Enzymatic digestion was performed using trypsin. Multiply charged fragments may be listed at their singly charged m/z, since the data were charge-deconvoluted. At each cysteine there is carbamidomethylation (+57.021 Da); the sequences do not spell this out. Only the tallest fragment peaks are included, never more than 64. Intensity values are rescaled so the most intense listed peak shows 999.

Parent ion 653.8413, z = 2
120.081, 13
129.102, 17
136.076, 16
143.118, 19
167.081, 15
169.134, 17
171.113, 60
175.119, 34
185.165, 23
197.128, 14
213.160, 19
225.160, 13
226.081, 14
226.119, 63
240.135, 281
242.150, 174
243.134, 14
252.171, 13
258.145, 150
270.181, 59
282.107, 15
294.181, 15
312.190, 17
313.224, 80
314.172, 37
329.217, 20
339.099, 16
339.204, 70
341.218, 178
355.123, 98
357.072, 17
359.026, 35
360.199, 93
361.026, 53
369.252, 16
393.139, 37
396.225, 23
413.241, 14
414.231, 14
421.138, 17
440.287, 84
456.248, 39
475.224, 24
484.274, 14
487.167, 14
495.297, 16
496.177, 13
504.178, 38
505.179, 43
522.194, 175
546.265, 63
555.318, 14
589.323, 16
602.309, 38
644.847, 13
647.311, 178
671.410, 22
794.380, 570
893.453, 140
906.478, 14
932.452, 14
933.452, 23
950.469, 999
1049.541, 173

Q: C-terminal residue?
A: Arginine (R).

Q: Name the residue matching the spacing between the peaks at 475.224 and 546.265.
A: The peaks are 71.041 apart, matching alanine (A) with residue mass 71.037.

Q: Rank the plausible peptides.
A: GSLVGVFTADNAR, very high, 99%

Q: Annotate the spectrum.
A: immonium F = 120.081 | y1 = 175.119 | internal-LV-CO = 185.165 | internal-LV = 213.160 | b3-H2O = 240.135 | b3 = 258.145 | internal-LVG = 270.181 | b4-H2O = 339.204 | y3 = 360.199 | internal-LVGV = 369.252 | b5-H2O = 396.225 | b5 = 414.231 | y4 = 475.224 | b6-H2O = 495.297 | y5 = 546.265 | y6 = 647.311 | y7 = 794.380 | y8 = 893.453 | y9-H2O = 932.452 | y9-NH3 = 933.452 | y9 = 950.469 | y10 = 1049.541

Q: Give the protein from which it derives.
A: Cystathionine beta-synthase (LOC113504890, A0A7E5WSQ6, Trichoplusia ni), residues 412 to 424.

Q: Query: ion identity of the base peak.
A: The peak at m/z 950.469 is y9: the last 9 residues (GVFTADNAR), charge 1+.

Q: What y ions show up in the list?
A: y1, y3, y4, y5, y6, y7, y8, y9 and y10.